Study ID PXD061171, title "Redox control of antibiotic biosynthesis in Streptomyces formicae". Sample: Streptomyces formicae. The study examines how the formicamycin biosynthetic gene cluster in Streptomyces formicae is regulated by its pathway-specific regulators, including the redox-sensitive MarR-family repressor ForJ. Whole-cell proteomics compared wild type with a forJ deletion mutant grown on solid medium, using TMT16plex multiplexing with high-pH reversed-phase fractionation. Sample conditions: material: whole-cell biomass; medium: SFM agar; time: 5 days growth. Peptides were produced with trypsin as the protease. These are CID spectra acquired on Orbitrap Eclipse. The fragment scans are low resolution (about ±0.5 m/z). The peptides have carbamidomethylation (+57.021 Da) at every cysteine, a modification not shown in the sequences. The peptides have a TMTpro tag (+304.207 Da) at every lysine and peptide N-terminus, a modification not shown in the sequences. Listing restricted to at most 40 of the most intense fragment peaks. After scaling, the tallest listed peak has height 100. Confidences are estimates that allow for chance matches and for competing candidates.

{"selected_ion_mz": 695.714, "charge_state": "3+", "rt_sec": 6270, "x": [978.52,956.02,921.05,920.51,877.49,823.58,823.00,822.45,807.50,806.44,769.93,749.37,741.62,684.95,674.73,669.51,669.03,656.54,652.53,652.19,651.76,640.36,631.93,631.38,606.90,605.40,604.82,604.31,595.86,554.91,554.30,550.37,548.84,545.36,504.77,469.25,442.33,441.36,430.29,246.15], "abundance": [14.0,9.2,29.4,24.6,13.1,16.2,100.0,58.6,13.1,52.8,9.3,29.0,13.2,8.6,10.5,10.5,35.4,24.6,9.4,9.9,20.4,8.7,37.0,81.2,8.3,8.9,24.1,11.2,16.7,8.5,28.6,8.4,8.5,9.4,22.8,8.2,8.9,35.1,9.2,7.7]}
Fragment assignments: 246.15 is y2; 430.29 is y4; 545.36 is y5; 595.86 is b9-H2O^2; 604.82 is b9^2; 631.38 is b10-H2O^2; 640.36 is b10^2; 669.03 is b11^2; 749.37 is y7; 806.44 is y8; 807.50 is y8 iso1; 877.49 is y9; 920.51 is b16^2; 956.02 is b17^2; 978.52 is y10
Candidates, best first:
  YADVLAAVTAGGFDLAAR - very likely
Theoretical neutral mass: 2084.1227 Da | Share of listed intensity explained: 40% | Backbone bonds with an ion: 8 of 17 | Protein match: Bifunctional purine biosynthesis protein PurH (purH, A0A291QEP5) | Position in protein: 157-174 | Taxon: Streptomyces formicae | Observed mass: 2084.120 Da | Residues the ladder does not order: Y1-V8, G12-F13, L15-A16